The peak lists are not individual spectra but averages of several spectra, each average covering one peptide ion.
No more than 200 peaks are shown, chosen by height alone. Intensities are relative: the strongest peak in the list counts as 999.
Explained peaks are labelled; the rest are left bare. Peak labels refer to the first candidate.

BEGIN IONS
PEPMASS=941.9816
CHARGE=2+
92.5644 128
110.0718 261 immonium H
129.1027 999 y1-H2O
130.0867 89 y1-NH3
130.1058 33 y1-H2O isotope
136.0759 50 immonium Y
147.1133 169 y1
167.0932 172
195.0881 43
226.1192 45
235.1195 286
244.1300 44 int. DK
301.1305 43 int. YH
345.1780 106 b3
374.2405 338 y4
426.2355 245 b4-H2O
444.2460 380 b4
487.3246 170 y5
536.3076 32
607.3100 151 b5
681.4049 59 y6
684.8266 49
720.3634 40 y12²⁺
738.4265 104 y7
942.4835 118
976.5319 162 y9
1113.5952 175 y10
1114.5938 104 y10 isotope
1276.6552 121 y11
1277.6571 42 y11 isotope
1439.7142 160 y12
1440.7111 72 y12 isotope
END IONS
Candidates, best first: {"TDKVYYHHTGH(+57.02)IGGIK": "80%", "TDKVYYHH(+57.02)TGHIGGIK": "15%"}
Protein: Large ribosomal subunit protein uL13 (rplM, P0AA10)

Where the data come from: Origin (species): Escherichia coli. MS/MS fragmentation: HCD.